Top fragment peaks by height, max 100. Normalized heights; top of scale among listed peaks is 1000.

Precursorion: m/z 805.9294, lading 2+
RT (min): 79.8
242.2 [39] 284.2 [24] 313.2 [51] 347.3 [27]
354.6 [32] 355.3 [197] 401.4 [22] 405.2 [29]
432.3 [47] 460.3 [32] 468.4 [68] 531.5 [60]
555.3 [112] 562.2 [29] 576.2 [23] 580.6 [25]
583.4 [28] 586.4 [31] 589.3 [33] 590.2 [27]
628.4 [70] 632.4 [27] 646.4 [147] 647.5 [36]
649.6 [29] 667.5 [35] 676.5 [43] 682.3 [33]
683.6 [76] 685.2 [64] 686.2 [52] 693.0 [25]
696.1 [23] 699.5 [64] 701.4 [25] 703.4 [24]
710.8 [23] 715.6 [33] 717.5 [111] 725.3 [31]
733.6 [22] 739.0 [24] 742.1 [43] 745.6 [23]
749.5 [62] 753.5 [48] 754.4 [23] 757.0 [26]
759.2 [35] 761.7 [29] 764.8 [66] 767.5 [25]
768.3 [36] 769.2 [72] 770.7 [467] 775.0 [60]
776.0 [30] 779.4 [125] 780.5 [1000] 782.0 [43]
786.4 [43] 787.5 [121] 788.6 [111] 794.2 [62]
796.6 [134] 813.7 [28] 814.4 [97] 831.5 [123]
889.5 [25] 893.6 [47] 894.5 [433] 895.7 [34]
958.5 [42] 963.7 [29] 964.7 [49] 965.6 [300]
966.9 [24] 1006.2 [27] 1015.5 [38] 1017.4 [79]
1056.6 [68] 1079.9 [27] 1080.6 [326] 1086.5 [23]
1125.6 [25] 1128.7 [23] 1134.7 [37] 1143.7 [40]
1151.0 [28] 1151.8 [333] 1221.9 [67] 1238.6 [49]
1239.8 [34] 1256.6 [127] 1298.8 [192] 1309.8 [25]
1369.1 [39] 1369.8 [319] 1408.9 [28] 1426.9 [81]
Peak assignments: 242.2 (b2); 284.2 (y2); 313.2 (b3); 355.3 (y3); 432.3 (a4); 460.3 (b4); 468.4 (y4); 531.5 (b5); 555.3 (y5); 628.4 (b6-18); 646.4 (b6); 647.5 (b6 13C); 683.6 (y6); 699.5 (b7-18); 717.5 (b7); 780.5 (y7); 814.4 (b8-17); 831.5 (b8); 894.5 (y8); 895.7 (y8 13C); 965.6 (y9); 1056.6 (b10); 1080.6 (y10); 1125.6 (b11-18); 1134.7 (y11-17); 1143.7 (b11); 1151.8 (y11); 1238.6 (b12-18); 1256.6 (b12); 1298.8 (y12); 1309.8 (b13-18); 1369.8 (y13); 1426.9 (b14)
Suggested sequence: LQAFADANPQSIAVR[Label:13C(6)15N(4)]
Assignment confidence: high, 99%
Calculated mass: 1609.8452 Da
Mass error: -0.6 ppm
Matched intensity: 60%
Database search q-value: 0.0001
Protein: D-alanine--D-alanyl carrier protein ligase (dltA, A6QFE3)
Organism: Staphylococcus aureus

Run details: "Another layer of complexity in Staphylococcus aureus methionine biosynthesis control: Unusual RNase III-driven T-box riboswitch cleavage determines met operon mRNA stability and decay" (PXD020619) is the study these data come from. The sample was taken from Staphylococcus aureus subsp. aureus str. Newman. Digestion: trypsin. Precursors were fragmented using CID. Fragment tolerance: 0.5 m/z.